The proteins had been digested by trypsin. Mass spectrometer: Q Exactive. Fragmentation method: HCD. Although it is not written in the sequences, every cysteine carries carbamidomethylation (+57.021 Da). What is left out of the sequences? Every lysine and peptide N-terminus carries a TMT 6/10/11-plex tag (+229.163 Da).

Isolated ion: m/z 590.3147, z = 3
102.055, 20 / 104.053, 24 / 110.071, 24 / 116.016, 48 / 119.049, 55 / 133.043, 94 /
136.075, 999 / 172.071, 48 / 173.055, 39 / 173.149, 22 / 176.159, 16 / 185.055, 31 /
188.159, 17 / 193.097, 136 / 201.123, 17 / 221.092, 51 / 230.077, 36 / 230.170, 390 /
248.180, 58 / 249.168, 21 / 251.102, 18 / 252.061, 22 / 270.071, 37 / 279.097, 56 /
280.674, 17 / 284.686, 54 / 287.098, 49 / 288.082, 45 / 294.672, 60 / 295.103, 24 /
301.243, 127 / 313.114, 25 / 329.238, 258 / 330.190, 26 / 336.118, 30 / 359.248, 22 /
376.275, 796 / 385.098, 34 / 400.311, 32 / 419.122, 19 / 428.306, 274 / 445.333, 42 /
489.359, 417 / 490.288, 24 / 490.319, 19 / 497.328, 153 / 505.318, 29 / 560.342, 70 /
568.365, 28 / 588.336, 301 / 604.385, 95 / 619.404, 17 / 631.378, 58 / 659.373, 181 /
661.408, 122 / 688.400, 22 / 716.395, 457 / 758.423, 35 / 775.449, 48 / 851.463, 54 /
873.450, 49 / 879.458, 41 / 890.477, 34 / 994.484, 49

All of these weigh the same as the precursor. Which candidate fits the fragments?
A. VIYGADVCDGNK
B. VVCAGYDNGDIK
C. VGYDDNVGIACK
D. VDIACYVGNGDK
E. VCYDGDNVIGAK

Candidate B. Matched b and y ions stand at 3 for A, 13 for B, 2 for C, 2 for D and 2 for E.

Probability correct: 99%
Annotated peaks: {"136.08": "imm Y", "376.28": "y1", "716.40": "b5", "489.36": "y2", "230.17": "whole tag", "588.34": "b3", "428.31": "b2", "329.24": "b1", "659.37": "b4", "193.10": "int. GY-CO", "301.24": "a1", "661.41": "y4", "604.39": "y3", "133.04": "imm C(cam)", "560.34": "a3", "631.38": "a4", "279.10": "int. YD", "851.46": "a6", "221.09": "int. GY", "873.45": "y6-NH3", "287.10": "int. DNG", "994.48": "b7", "172.07": "int. NG", "775.45": "y5", "879.46": "b6", "173.06": "int. GD", "230.08": "int. DN", "758.42": "y5-NH3", "890.48": "y6", "400.31": "a2", "336.12": "int. GYD", "359.25": "y1-NH3", "688.40": "a5", "251.10": "int. YD-CO"}